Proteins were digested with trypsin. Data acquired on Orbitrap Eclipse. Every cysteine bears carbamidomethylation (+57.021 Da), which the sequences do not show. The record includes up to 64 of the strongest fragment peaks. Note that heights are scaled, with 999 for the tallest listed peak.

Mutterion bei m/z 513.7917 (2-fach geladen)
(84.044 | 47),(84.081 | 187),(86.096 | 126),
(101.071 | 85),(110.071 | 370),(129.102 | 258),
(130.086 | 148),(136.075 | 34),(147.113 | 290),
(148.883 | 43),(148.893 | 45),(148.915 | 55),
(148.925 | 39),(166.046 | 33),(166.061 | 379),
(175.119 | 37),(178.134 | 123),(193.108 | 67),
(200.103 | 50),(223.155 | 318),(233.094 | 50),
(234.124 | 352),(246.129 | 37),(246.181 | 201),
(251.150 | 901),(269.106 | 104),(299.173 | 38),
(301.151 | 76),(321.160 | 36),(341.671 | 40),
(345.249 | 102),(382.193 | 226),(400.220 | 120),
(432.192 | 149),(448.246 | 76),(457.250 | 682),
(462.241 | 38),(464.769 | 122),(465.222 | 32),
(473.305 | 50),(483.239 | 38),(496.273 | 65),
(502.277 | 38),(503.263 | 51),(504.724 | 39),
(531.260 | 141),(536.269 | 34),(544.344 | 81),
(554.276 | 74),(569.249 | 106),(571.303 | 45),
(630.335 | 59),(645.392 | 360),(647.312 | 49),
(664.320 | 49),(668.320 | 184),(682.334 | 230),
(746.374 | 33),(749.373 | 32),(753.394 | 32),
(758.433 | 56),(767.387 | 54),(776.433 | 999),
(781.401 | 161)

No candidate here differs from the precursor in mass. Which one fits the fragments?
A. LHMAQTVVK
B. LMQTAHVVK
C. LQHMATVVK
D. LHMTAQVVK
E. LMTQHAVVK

LHMTAQVVK, candidate D. Tally of matched b and y ions: 11 for A, 7 for B, 7 for C, 15 for D and 7 for E.

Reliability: very strong, 99%
Assignments: 84.044 imm(Q-NH3) | 84.081 imm(K-NH3) | 86.096 imm(L/I) | 101.071 imm(Q) | 110.071 imm(H) | 129.102 y1-H2O | 130.086 y1-NH3 | 147.113 y1 | 200.103 int. AQ | 223.155 a2 | 233.094 int. MT | 246.181 y2 | 251.150 b2 | 269.106 int. HM | 299.173 int. AQV | 301.151 int. TAQ | 341.671 b6++ | 345.249 y3 | 382.193 b3 | 400.220 int. TAQV | 432.192 int. MTAQ | 448.246 y8-H2O++ | 457.250 y8++ | 473.305 y4 | 483.239 b4 | 536.269 b5-H2O | 544.344 y5 | 554.276 b5 | 645.392 y6 | 664.320 b6-H2O | 682.334 b6 | 776.433 y7 | 781.401 b7